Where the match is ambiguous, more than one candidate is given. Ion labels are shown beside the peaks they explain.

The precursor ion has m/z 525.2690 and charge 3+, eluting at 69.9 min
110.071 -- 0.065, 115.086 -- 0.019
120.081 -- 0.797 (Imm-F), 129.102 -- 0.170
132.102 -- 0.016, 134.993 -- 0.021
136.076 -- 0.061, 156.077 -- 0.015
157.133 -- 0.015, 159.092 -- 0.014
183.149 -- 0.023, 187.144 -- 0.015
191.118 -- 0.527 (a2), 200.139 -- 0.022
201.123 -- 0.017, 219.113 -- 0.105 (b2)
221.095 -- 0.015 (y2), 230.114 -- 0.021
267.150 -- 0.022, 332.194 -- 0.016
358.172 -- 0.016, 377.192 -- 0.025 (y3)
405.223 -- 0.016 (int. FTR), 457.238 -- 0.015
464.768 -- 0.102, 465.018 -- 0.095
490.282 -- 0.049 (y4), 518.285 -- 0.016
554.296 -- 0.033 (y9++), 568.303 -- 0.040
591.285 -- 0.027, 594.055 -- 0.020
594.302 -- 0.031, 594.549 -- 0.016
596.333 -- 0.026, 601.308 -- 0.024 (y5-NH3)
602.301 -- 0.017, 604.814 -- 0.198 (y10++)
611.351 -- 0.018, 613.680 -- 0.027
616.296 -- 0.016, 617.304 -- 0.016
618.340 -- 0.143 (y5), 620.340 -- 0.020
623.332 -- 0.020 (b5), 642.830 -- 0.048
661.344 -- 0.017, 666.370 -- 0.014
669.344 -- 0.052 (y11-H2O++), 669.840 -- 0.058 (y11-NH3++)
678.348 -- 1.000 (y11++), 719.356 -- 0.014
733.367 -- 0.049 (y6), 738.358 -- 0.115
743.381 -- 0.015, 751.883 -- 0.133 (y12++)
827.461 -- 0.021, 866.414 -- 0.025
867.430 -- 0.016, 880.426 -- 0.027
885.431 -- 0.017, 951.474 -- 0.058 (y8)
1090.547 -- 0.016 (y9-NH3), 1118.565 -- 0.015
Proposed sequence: AFFTRAFDQIRMA, probability 99%
Modified residues: none | Calculated mass: 1572.7871 Da | Precursor mass error: -1.2 ppm | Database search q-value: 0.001 | Protein match: Transketolase (TKT, P29401) | Residues: 391-403 | Species: Homo sapiens | Precursor neutral mass: 1572.785 Da | Order not shown by the fragments: A6-F7, M12-A13

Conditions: Organisms in this study: Escherichia coli and Homo sapiens. Keep in mind that nobody digested this sample with a protease before measuring it. Instrument: Orbitrap Exploris 480, HCD.